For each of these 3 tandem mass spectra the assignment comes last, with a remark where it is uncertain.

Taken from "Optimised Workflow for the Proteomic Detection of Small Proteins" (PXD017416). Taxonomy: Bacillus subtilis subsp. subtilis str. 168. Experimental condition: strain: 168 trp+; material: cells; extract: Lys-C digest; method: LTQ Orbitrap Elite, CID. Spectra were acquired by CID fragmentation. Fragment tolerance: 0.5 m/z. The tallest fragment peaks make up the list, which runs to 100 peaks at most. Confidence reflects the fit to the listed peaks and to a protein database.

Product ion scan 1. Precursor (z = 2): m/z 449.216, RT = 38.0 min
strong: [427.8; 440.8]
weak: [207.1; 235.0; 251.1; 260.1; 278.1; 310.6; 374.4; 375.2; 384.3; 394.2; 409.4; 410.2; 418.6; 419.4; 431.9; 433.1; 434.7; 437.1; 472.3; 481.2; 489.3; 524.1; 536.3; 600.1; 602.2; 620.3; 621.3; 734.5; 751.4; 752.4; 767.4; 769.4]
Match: [Carbamyl]-SFMDRAK 0.90
Peak assignments: 374.4 is y3 +RAK; 489.3 is y4 +D; 620.3 is y5 +M; 384.3 is y6^2 +F; 751.4 is b6; 602.2 is y5-18; 260.1 is b2-18; 375.2 is y3 iso1; 621.3 is y5 iso1; 752.4 is b6 iso1

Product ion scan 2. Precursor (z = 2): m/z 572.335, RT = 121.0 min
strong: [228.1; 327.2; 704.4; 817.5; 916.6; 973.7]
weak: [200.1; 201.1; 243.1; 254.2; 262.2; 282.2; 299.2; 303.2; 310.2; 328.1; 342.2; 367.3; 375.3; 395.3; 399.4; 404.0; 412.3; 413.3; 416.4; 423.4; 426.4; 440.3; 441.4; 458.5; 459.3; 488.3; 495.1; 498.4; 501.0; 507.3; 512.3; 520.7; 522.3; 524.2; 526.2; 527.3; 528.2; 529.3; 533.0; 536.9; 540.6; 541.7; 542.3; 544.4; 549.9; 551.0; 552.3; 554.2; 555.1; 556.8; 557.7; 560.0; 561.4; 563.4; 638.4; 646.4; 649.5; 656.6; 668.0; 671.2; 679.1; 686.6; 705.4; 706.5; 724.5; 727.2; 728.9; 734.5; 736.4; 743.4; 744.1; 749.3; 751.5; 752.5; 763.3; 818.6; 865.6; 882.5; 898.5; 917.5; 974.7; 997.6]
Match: [Carbamidomethyl]-IGVIESLLDK 0.35
Peak assignments: 262.2 is y2 +DK; 375.3 is y3 +L; 488.3 is y4 +L; 704.4 is y6 +ES; 817.5 is y7 +I; 916.6 is y8 +V; 973.7 is y9 +G; 228.1 is b2 +[Carbamidomethyl]-IG; 327.2 is b3 +V; 440.3 is b4 +I; 882.5 is b8; 997.6 is b9 +D; 751.5 is b7-18; 200.1 is a2; 299.2 is a3; 412.3 is a4; 563.4 is prec-18^2; 705.4 is y6 iso1; 752.5 is b7-18 iso1; 818.6 is y7 iso1; 917.5 is y8 iso1; 974.7 is y9 iso1

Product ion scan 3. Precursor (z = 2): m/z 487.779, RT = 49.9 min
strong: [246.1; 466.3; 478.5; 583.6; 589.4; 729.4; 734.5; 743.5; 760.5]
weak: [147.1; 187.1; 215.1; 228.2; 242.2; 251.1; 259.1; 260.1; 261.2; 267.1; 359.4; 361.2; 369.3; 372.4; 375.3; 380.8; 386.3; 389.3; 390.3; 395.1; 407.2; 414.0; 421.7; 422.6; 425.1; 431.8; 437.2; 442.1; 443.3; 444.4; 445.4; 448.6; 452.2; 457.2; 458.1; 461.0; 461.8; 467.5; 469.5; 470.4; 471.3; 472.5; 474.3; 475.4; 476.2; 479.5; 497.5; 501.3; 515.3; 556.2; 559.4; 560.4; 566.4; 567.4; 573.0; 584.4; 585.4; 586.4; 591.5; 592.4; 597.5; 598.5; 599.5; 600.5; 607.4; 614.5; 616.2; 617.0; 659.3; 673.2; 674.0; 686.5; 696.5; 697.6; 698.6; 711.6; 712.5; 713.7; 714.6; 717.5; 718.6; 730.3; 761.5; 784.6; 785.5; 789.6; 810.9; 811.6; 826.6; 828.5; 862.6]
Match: TLK[Carbamyl]DIDVK 0.90
Peak assignments: 147.1 is y1 +K; 246.1 is y2 +V; 361.2 is y3 +D; 474.3 is y4 +I; 589.4 is y5 +D; 760.5 is y6 +K[Carbamyl]; 215.1 is b2 +TL; 386.3 is b3 +K[Carbamyl]; 501.3 is b4 +D; 729.4 is b6 +ID; 828.5 is b7 +V; 457.2 is y4-17; 743.5 is y6-17; 369.3 is b3-17; 187.1 is a2; 458.1 is y4-17 iso1; 475.4 is y4 iso1; 730.3 is b6 iso1; 761.5 is y6 iso1